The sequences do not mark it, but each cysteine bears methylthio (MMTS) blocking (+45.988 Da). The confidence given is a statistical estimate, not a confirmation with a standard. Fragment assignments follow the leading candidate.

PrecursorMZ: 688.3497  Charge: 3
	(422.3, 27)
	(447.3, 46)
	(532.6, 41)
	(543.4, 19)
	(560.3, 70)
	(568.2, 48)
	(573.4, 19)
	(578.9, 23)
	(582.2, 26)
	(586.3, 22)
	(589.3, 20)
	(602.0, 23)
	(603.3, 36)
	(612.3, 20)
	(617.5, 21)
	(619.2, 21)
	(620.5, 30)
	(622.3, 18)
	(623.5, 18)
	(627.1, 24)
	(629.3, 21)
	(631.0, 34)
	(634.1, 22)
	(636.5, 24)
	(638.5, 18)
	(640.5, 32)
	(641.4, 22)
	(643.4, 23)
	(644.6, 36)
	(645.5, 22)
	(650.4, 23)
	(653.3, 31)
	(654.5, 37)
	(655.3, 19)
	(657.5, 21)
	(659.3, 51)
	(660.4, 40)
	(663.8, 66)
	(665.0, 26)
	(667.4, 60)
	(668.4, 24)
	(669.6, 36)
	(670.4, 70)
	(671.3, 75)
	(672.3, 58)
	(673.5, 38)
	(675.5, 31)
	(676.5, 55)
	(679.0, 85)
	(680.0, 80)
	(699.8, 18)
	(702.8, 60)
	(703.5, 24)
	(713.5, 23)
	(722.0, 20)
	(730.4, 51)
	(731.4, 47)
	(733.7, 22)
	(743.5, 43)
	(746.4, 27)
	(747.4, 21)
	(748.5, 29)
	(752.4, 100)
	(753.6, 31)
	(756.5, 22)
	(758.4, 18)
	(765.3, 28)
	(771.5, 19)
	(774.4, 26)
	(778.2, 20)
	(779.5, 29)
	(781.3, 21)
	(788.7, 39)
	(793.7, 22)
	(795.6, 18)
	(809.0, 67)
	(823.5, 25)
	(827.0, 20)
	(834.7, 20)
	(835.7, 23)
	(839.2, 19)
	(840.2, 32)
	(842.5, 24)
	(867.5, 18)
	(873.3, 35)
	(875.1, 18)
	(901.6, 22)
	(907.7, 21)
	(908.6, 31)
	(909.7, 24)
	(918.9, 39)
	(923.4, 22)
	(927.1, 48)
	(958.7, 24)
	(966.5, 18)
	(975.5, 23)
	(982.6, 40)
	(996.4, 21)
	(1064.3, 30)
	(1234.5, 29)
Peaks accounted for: y4 447.3 | b11^2+ or y5-17 543.4 | y5 560.3 | y6 659.3 | b13^2+ 667.4 | b14^2+ 702.8 | y7 730.4 | b15^2+ 752.4 | b16^2+ 809.0 | b17^2+ 873.3 | y18^2+ 918.9 | y19^2+ 975.5 | b12 1234.5
Candidates, best first: {"IIGIDLGTTNSCVAVLENGK": "probable, 90%"}
Calculated mass: 2062.0439 Da
Explained intensity: 20%
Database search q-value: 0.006
Precursor neutral mass: 2062.027 Da

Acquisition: Digestion enzyme: trypsin. For these measurements the instrument was LTQ Orbitrap Velos. Fragments were measured at unit resolution, so match them within 0.5 m/z.